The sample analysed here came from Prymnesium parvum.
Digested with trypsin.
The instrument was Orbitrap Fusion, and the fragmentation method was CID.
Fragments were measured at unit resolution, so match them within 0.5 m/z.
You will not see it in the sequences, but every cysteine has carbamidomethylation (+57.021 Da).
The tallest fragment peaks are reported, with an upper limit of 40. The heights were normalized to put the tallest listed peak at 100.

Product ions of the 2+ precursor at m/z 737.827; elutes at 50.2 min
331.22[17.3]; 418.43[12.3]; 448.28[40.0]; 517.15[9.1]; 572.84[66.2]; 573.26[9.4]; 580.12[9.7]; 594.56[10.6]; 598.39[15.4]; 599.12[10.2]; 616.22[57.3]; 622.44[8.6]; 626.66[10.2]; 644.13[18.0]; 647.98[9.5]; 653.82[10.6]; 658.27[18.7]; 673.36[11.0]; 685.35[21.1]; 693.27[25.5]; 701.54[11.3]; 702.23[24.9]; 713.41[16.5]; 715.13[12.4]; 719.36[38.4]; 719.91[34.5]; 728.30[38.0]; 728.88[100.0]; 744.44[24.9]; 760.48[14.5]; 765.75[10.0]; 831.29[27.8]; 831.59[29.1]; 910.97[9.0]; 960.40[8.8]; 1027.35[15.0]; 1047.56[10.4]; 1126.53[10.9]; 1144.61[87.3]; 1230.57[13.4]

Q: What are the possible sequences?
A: DGASPSESPAQSWR, secure, 99%

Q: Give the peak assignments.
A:
728.88: prec-18^2
1144.61: y10
572.84: y10^2
616.22: y11^2
448.28: y3
831.59: y7
744.44: y6
644.13: b7
331.22: b4
713.41: b8-18
1027.35: b11
1126.53: y10-18
1047.56: y9
960.40: y8

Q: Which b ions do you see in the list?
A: b4, b7 and b11.

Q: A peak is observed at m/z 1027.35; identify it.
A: That peak, m/z 1027.35, is b11: the first 11 residues (DGASPSESPAQ), charge 1+.

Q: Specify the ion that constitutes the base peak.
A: The annotation at m/z 728.88 is prec-18^2, which stands for the whole peptide after loss of water.

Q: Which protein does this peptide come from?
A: Anti-proliferative protein domain-containing protein (AB1Y20_021539, A0AB34JLU6), residues 197 to 210.